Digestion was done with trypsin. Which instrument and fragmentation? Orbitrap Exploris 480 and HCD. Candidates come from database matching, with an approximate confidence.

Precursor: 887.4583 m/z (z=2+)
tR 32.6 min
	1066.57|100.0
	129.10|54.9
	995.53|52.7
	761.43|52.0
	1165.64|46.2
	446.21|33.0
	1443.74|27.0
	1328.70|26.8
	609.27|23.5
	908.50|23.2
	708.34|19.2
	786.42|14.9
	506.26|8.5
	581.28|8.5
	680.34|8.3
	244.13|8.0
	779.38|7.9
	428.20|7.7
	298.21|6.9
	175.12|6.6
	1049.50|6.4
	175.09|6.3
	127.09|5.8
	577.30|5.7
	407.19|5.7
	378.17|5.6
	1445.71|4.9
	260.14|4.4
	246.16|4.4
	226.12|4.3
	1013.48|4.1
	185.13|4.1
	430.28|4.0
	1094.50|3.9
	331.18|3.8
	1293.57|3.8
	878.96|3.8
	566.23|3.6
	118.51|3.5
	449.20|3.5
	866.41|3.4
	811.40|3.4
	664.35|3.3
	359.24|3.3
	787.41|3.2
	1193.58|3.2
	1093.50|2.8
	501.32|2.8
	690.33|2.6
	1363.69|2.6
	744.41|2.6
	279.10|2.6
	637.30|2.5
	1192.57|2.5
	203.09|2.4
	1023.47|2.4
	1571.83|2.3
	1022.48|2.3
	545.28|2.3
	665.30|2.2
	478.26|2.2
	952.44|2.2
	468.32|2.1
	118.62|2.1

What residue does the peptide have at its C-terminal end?
It is arginine (R).

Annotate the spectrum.
- 175.12: y1 +R
- 246.16: y2 +A
- 359.24: y3 +I
- 430.28: y4 +A
- 501.32: y5 +A
- 761.43: y7 +PY
- 908.50: y8 +F
- 995.53: y9 +S
- 1066.57: y10 +A
- 1165.64: y11 +V
- 1328.70: y12 +Y
- 1443.74: y13 +D
- 1571.83: y14 +K
- 786.42: y14²⁺
- 203.09: b2 +AM
- 331.18: b3 +K
- 446.21: b4 +D
- 609.27: b5 +Y
- 708.34: b6 +V
- 779.38: b7 +A
- 866.41: b8 +S
- 1013.48: b9 +F
- 637.30: b11²⁺ +PY
- 744.41: y7-NH3
- 428.20: b4-H2O
- 690.33: b6-H2O
- 1093.50: b10-NH3
- 175.09: a2
- 581.28: a5
- 680.34: a6
- 244.13: int(KD)
- 260.14: int(MK)
- 279.10: int(DY)
- 378.17: int(DYV)
- 407.19: int(KDY)
- 449.20: int(DYVA)
- 506.26: int(KDYV)

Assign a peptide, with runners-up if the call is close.
AMKDYVASFPYAAIAR - almost certain
Probable second peptide in the scan: LALALDEPNESDNVFK, charge 2, m/z 887.95; its peaks: b2 185.13, b3 298.21, y8 952.44, y9 1049.50, y11 1293.57